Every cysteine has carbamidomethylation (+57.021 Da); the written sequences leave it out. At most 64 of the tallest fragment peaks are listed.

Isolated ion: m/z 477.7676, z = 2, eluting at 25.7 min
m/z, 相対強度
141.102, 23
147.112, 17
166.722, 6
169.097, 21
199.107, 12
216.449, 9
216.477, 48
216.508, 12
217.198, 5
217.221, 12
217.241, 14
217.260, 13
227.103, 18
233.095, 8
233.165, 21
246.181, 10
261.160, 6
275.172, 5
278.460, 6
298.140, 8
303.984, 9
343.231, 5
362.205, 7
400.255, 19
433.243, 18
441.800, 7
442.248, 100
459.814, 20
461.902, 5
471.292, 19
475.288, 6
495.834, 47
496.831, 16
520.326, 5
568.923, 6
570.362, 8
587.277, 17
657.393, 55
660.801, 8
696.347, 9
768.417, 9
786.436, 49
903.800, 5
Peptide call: APESVAGPVK (0.99)
PTMs: none | Elemental formula: C42H71N11O14 | Bond coverage: 9 of 9 | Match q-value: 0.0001 | Protein: Multiple PDZ domain protein isoform X1 (mpdz, A0AC58G1X8) | Taxon: Danio rerio | Measured neutral mass: 953.521 Da | Stretches of unproven order: none
Identified fragments: a2 (141.102) | y1 (147.112) | b2 (169.097) | internal-PE-CO (199.107) | internal-PE (227.103) | y2 (246.181) | b3 (298.140) | y3 (343.231) | y4 (400.255) | y9-H2O^2 (433.243) | y9^2 (442.248) | y5 (471.292) | y6 (570.362) | y7 (657.393) | y8-H2O (768.417) | y8 (786.436)

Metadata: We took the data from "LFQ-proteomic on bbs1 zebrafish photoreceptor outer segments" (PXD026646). organism=Danio rerio. Conditions of this sample: material: photoreceptor outer segments (retina); genotype: bbs1 knockout; time: adult, 5 months; extract: sucrose gradient enriched outer segments. The proteins underwent trypsin digestion. Spectra from Q Exactive HF, fragmentation method HCD.